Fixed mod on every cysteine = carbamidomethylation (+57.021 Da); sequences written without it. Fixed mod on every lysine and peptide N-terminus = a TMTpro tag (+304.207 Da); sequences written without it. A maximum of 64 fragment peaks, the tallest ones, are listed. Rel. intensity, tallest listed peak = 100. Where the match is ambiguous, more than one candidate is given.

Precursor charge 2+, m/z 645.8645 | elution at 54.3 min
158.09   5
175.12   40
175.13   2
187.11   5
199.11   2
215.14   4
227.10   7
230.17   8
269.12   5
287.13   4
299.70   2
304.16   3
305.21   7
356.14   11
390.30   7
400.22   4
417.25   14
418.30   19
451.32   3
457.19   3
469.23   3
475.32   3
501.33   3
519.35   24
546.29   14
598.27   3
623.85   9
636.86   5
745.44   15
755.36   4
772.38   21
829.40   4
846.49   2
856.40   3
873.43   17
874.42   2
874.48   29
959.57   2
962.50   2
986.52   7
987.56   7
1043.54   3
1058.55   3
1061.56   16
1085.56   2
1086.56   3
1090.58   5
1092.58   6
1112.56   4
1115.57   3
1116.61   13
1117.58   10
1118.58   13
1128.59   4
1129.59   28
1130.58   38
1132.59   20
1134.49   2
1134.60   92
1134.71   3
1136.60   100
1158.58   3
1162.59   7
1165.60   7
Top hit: LTPEEIER
Match probability: 80%
Other possibilities: LTPEELER 20%
The I/L forms fit the peaks equally well.
Observed mass: 1289.714 Da
Peak assignments for the leading candidate: {"y_1": 175.12, "y_2": 304.16, "y_3": 417.25, "y_4": 546.29, "y_6": 772.38, "y_7": 873.43, "b_1": 418.30, "b_2": 519.35, "b_4": 745.44, "b_5": 874.48, "b_6": 987.56, "b_7": 1116.61, "y_1-NH3": 158.09, "y_2-NH3": 287.13, "y_3-NH3": 400.22, "y_6-NH3": 755.36, "y_7-NH3": 856.40, "b_2-H2O": 501.33, "a_1": 390.30, "a_5": 846.49, "a_6": 959.57, "p-H2O^2": 636.86, "internal PEE": 356.14, "internal TPEE": 457.19, "internal PEEI": 469.23, "internal PEEIE": 598.27, "intact tag": 305.21}

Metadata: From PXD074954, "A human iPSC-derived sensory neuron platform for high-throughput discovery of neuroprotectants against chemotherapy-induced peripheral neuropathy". Organism(s): Homo sapiens. Experimental condition: run type: fraction series; extract: Fe-NTA phosphopeptide enrichment; fraction: 2. The digesting enzyme was trypsin. For these measurements the instrument was Orbitrap Ascend and fragmentation was done by HCD.